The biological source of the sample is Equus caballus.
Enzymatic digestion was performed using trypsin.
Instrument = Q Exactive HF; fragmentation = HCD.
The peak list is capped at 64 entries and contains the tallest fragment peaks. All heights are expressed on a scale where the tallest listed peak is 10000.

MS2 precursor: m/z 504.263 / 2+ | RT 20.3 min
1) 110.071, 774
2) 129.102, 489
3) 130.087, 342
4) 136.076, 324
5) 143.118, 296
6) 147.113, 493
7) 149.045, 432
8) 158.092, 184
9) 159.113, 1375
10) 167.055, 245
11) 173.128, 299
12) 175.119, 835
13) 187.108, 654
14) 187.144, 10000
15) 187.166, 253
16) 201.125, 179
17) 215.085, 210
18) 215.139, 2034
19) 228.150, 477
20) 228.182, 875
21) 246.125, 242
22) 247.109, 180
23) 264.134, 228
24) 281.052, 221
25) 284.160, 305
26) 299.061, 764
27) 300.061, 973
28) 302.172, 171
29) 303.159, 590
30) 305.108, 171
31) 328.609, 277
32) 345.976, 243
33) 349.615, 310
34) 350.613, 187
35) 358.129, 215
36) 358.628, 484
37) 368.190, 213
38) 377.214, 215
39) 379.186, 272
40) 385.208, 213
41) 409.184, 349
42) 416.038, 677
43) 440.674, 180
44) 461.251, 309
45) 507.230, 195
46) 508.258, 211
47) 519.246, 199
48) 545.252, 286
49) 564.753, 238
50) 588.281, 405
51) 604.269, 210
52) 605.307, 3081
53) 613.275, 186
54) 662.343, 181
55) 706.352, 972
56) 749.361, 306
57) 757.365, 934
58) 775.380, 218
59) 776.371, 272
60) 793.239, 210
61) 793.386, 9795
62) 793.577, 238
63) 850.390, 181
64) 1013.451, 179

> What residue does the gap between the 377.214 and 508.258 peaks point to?
The interval measures 131.044 and matches methionine (M), residue mass 131.040.

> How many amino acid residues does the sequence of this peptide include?
Length: 9 residues.

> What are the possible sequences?
TISTPMTTR (confidence 0.99)

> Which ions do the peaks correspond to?
175.119 (y1) | 377.214 (y3) | 508.258 (y4) | 605.307 (y5) | 303.159 (y5(2+)) | 706.352 (y6) | 793.386 (y7) | 215.139 (b2) | 302.172 (b3) | 158.092 (y1-NH3) | 588.281 (y5-NH3) | 775.380 (y7-H2O) | 284.160 (b3-H2O) | 385.208 (b4-H2O) | 187.144 (a2) | 173.128 (internal IS-CO) | 201.125 (internal IS)